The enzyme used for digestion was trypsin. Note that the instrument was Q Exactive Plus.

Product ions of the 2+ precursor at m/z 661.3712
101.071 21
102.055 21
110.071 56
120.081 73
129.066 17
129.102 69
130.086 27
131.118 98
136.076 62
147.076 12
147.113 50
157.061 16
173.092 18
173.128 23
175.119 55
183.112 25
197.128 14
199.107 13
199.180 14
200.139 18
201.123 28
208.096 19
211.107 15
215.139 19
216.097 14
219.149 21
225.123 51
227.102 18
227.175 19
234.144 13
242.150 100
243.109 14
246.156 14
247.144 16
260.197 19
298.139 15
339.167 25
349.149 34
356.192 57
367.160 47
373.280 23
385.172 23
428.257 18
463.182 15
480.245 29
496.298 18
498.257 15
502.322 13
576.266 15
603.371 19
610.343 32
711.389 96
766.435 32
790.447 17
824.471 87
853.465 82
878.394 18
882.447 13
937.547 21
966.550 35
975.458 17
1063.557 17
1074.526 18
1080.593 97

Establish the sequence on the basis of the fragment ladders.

With m/z 661.3712 and charge 2+, the precursor has a neutral mass of 1320.728 Da.

y series (read from the C-terminus; start 19.018, water plus a proton):
y1 147.113: +128.095 = K
y2 260.197: +113.084 = L/I
y3 373.280: +113.083 = L/I
y4 502.322: +129.042 = E
y5 603.371: +101.049 = T
y6 766.435: +163.064 = Y
y7 853.465: +87.030 = S
y8 966.550: +113.085 = L/I
y9 1080.593: +114.043 = N
MH+ minus the last y ion: 241.14 = a mass that would fit L/I + Q

The b ions, taken from the N-terminus, build up from a proton (1.007):
b2 242.150: +241.143 = a mass that would fit L/I + Q
b3 356.192: +114.042 = N

Combined: {241.143}NLSYTELLK. These steps give only the mass of each gap. Any L could be I.

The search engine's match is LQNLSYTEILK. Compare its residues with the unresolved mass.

LQ weighs 241.143, for the gap of 241.143.
Its calculated mass is 1320.729 Da, and the precursor gives 1320.728.

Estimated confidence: 99%
Peak assignments: imm. Q at 101.071 | imm. E at 102.055 | y(1)-H2O at 129.102 | y(1)-NH3 at 130.086 | imm. Y at 136.076 | y(1) at 147.113 | b(2)-NH3 at 225.123 | b(2) at 242.150 | y(2) at 260.197 | b(3)-NH3 at 339.167 | b(3) at 356.192 | y(3) at 373.280 | y(4) at 502.322 | y(5) at 603.371 | y(6) at 766.435 | y(7) at 853.465 | y(8) at 966.550 | y(9)-NH3 at 1063.557 | y(9) at 1080.593